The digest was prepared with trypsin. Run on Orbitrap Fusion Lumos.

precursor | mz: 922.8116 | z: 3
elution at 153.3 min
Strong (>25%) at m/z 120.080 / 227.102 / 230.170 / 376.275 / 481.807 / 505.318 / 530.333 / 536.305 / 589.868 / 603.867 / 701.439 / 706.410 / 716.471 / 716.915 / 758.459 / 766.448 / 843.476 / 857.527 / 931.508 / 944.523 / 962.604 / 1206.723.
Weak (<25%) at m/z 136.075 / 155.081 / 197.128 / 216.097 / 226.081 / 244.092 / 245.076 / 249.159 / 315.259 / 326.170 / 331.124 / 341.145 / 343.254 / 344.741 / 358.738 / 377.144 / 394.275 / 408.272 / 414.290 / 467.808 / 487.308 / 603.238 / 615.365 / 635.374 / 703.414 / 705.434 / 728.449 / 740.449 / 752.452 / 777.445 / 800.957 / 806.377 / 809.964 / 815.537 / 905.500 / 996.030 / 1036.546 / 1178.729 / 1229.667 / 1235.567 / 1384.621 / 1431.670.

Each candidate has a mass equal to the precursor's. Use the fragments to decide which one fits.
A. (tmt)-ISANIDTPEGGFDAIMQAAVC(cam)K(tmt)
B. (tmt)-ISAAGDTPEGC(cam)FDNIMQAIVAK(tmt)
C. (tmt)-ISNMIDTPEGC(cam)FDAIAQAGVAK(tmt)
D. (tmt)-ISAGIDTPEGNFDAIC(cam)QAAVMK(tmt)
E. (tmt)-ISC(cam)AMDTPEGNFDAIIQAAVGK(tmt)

A
b and y ions matched to peaks: 12 for A, 2 for B, 2 for C, 3 for D and 2 for E.

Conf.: near certain
Peak identities:
120.080: imm F
226.081: internal EGG-H2O
230.170: intact tag
244.092: internal EGG
315.259: a1
341.145: internal PEGG
343.254: b1
376.275: y1
377.144: internal GGFD
536.305: y2
603.238: internal PEGGFD
615.365: b4
635.374: y3
706.410: y4
728.449: b5
777.445: y5
843.476: b6
905.500: y6
944.523: b7
1036.546: y7